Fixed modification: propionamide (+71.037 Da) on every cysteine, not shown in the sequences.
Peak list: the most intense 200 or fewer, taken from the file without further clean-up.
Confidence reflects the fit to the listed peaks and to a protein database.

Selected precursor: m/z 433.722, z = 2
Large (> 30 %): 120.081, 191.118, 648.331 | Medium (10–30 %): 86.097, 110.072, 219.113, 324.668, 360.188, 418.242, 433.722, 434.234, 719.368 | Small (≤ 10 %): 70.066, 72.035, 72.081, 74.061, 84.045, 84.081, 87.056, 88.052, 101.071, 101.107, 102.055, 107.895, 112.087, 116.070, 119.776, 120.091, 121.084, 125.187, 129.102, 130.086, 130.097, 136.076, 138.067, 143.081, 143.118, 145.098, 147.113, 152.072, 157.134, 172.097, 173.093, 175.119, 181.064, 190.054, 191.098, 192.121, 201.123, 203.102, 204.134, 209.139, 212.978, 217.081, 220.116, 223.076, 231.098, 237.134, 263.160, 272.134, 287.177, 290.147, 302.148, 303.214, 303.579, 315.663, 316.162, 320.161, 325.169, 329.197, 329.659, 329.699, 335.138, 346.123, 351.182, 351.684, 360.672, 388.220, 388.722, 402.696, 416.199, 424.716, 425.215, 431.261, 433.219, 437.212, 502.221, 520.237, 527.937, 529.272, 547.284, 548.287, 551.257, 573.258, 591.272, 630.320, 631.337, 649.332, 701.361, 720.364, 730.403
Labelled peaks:
147.113 → y1 +K
303.214 → y2 +R
418.242 → y3 +D
547.284 → y4 +E
648.331 → y5 +T
324.668 → y5++
719.368 → y6 +A
360.188 → y6++
219.113 → b2 +FA
320.161 → b3 +T
360.672 → b6++ +EDR
129.102 → y1-H2O
130.086 → y1-NH3
529.272 → y4-H2O
630.320 → y5-H2O
315.663 → y5-H2O++
701.361 → y6-H2O
351.182 → y6-H2O++
302.148 → b3-H2O
191.118 → a2
424.716 → precursor-H2O++
433.722 → precursor++
145.098 → int AT-CO
173.093 → int AT
203.102 → int TE-CO
231.098 → int TE
272.134 → int DR
346.123 → int TED
74.061 → Imm-T
84.045 → Imm-E-H2O
84.081 → Imm-K-NH3
101.107 → Imm-K
102.055 → Imm-E
112.087 → Imm-R-NH3
120.081 → Imm-F
121.084 → Imm-F iso1
192.121 → a2 iso1
220.116 → b2 iso1
316.162 → y5-H2O++ iso1
325.169 → y5++ iso1
351.684 → y6-H2O++ iso1
425.215 → precursor-H2O++ iso1
548.287 → y4 iso1
649.332 → y5 iso1
Assignment: FATEDRK [0.99]
PTMs: none
Molecular formula: C37H59N11O13
Theoretical neutral mass: 865.4294 Da
Intensity explained: 71%
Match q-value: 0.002
Specificity: one end was not made by the enzyme

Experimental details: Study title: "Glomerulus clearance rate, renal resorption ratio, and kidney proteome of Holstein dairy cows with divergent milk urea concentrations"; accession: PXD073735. Species: Bos taurus. The sample: strain: German Holstein; material: kidney cortex and medulla; medium: total mixed ration, 15% crude protein. Protein cleavage by trypsin. Acquired on Q Exactive HF.